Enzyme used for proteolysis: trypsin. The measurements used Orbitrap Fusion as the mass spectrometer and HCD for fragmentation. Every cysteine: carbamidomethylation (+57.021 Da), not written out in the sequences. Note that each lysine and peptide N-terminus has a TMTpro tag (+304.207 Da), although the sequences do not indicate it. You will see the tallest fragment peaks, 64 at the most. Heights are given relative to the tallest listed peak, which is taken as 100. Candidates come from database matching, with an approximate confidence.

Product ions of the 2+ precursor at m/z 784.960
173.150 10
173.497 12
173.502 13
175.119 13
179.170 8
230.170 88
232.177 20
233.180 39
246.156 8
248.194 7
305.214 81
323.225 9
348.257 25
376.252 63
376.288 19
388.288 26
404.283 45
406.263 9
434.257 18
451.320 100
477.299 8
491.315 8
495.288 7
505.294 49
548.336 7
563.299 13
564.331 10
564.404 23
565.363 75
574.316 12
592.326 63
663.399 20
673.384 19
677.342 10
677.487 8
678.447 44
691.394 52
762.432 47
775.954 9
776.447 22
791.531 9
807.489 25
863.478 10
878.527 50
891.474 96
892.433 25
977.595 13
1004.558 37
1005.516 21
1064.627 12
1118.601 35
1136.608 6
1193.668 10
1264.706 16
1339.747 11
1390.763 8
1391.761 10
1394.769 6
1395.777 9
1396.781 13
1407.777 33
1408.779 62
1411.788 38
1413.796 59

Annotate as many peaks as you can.
mz,ion
305.214,whole tag
348.257,a1
376.252,b1
451.320,y1
477.299,a2
505.294,b2
548.336,y2-17
564.331,a3
565.363,y2
574.316,b3-18
592.326,b3
663.399,a4
673.384,b4-18
678.447,y3
691.394,b4
762.432,b5
775.954,prec-18(2+)
776.447,prec-17(2+)
807.489,y4
863.478,a6
878.527,y5
891.474,b6
977.595,y6
1004.558,b7
1064.627,y7
1118.601,b8
1193.668,y8

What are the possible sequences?
AESVAEINK (secure)

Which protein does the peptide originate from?
Sacsin (Sacs, D4A1D3), residues 2177 to 2185.